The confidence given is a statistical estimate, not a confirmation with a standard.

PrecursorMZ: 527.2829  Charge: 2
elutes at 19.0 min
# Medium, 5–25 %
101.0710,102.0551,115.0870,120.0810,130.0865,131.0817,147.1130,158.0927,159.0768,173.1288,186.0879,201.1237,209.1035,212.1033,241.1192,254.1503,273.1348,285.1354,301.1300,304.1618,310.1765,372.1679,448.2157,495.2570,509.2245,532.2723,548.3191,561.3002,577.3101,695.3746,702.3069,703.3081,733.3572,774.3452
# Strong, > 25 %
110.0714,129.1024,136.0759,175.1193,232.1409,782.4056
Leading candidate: ASISSINAYK
Match probability: 99%
Mods: none | Precursor mass error: +1.0 ppm | Explained intensity: 35% | Observed mass: 1052.551 Da
Peaks accounted for:
| m/z | ion |
|---|---|
| 147.1130 | y1 +K |
| 310.1765 | y2 +Y |
| 495.2570 | y4 +NA |
| 695.3746 | y6 +SI |
| 782.4056 | y7 +S |
| 159.0768 | b2 +AS |
| 129.1024 | y1-H2O |
| 130.0865 | y1-NH3 |
| 254.1503 | b3-H2O |
| 131.0817 | a2 |
| 136.0759 | imm(Y) |

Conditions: Proteins were cut into peptides with trypsin. Fragmentation technique: HCD.